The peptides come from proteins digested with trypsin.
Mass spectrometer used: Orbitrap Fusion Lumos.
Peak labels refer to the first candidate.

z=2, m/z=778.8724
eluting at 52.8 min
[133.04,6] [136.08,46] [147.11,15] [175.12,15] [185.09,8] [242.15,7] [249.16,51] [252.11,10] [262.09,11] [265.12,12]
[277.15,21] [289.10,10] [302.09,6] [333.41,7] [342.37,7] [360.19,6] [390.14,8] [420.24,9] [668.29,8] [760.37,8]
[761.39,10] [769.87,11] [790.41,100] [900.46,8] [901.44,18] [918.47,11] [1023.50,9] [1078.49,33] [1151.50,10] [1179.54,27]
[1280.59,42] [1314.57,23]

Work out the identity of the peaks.
  133.04 Imm-C(cam)
  136.08 Imm-Y
  147.11 y1
  185.09 int PS
  249.16 a2
  262.09 int TC(+57.02)
  265.12 int YT
  277.15 b2
  289.10 int C(+57.02)Q
  360.19 b3-H2O
  390.14 int TC(+57.02)Q
  420.24 y4
  769.87 parent-H2O^2+
  790.41 y7
  900.46 y8-H2O
  901.44 y8-NH3
  918.47 y8
  1078.49 y9
  1179.54 y10
  1280.59 y11

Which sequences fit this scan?
IYTTC(+57.02)QPSWSSVK
Match probability: 99%
Runners-up: n/a

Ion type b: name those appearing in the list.
b2.